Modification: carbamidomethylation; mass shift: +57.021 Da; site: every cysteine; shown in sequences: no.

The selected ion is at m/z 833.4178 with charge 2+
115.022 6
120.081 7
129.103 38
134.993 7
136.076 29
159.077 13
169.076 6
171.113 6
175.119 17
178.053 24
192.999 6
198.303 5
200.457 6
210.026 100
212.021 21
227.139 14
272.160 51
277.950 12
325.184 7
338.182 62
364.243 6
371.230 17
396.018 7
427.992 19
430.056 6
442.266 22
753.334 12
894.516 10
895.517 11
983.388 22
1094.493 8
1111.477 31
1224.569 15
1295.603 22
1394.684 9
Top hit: SALVAIKDDNWDYR
Estimated probability: 99%
Mods: none; Molecular formula: C74H112N20O24; Calculated monoisotopic mass: 1664.8158 Da; Cleavages seen: 9 of 13; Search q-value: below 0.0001; Order taken from the database: S1-A2, N10-D12
Peak annotations: 136.076 immonium Y, 159.077 b2, 171.113 int. VA, 175.119 y1, 272.160 b3, 338.182 y2, 371.230 b4, 442.266 b5, 753.334 y5, 983.388 y7, 1111.477 y8, 1224.569 y9, 1295.603 y10, 1394.684 y11

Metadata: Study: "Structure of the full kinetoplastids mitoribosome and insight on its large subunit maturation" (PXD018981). The study covers Leishmania tarentolae and Trypanosoma cruzi cruzi. Cleavage enzyme: trypsin. Peptides were fragmented with HCD and the spectra were recorded on Q Exactive.